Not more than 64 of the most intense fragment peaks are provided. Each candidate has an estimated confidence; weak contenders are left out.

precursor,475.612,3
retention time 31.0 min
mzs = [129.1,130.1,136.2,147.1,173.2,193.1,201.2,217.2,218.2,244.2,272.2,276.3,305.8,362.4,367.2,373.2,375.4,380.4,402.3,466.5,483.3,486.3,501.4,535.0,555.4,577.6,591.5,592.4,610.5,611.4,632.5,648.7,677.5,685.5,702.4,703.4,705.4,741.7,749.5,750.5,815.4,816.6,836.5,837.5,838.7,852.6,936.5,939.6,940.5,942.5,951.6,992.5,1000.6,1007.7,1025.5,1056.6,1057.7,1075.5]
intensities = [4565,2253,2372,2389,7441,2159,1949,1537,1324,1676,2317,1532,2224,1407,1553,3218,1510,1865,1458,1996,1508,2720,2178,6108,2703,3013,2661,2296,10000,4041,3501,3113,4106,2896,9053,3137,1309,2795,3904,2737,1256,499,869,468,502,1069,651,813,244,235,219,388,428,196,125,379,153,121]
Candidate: RTDISELPRIPK (confidence 99%)
Chemical formula: C62H109N19O19; Monoisotopic mass: 1423.8147 Da; Explained intensity: 46%; Bond coverage: 8 of 11; Source protein: PHD and RING finger domain-containing protein 1 (PHRF1, Q9P1Y6); Protein positions: 673-684; Neutral mass: 1423.814 Da; Residues the ladder does not order: R1-D3, P8-R9
Marked peaks: 129.1 = a1 or y1-H2O; 147.1 = y1; 244.2 = y2; 305.8 = y5(2+); 362.4 = y6(2+); 373.2 = b3; 486.3 = b4; 535.0 = b9(2+); 555.4 = b5-H2O; 591.5 = b10(2+); 610.5 = y5; 611.4 = y5 isotope; 702.4 = b6; 703.4 = b6 isotope; 815.4 = b7; 816.6 = b7 isotope; 852.6 = y7; 939.6 = y8; 940.5 = y8 isotope

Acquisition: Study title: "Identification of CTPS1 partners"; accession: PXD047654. Organism of origin: Homo sapiens. Sample conditions: strain: HEK293T; material: cells; extract: GFP-Trap immunoprecipitate, on-bead tryptic digest. Proteolytic enzyme: trypsin. Instrument = Orbitrap Fusion; fragmentation = HCD. Fragment masses are of low resolution, good to about 0.5 m/z.